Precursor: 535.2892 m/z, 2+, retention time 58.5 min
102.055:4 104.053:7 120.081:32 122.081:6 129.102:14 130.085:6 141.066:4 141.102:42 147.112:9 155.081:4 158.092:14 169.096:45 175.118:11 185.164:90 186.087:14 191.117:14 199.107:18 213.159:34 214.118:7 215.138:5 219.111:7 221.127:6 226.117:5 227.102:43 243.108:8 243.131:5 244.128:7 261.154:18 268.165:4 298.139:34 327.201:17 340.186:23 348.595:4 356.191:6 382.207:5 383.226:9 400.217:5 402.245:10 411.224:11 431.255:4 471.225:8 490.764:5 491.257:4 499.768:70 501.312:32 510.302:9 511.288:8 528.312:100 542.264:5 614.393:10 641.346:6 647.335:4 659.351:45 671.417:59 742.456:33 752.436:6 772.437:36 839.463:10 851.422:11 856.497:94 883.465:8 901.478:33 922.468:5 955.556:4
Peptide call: APEIMPGLNK - secure, 99%
PTMs: none; Chemical formula: C47H80N12O14S; Calculated monoisotopic mass: 1068.5638 Da; Precursor mass error: +0.1 ppm; Cleavages seen: 8 of 9; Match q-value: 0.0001; Neutral mass: 1068.564 Da
Assignments: {"102.055": "imm. E", "104.053": "imm. M", "129.102": "y1-H2O", "130.085": "y1-NH3", "141.102": "a2", "147.112": "y1", "155.081": "internal-PG", "169.096": "b2", "199.107": "internal-PE-CO", "215.138": "internal-EI-CO", "227.102": "internal-PE", "243.131": "internal-EI", "244.128": "y2-NH3", "261.154": "y2", "268.165": "internal-PGL", "298.139": "b3", "340.186": "internal-PEI", "382.207": "internal-PGLN", "383.226": "a4", "411.224": "b4", "431.255": "y4", "471.225": "internal-PEIM", "490.764": "y9-H2O^2", "491.257": "y9-NH3^2", "499.768": "y9^2", "511.288": "y5-NH3", "528.312": "y5", "542.264": "b5", "659.351": "y6", "772.437": "y7", "883.465": "y8-H2O", "901.478": "y8"}
Likely interfering peptide: LVNAGIVQVR/2 at m/z 534.83, with y1 175.118, b2 213.159, b3 327.201, y3 402.245, y4 501.312, y5 614.393, y6 671.417, y7 742.456, y8 856.497

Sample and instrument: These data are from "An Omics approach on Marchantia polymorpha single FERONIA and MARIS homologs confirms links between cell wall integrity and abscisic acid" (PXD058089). Sampled organism(s): Marchantia polymorpha. Sample details: run type: fraction series; material: thallus with rhizoids; pooled conditions: Tak-1, Tak-2, Mpfer-1, Mpmri-1; extract: strong cation exchange fractionation; fraction: SCX fraction 6. The proteins had been digested by trypsin. Instrument = Q Exactive Plus; fragmentation = HCD.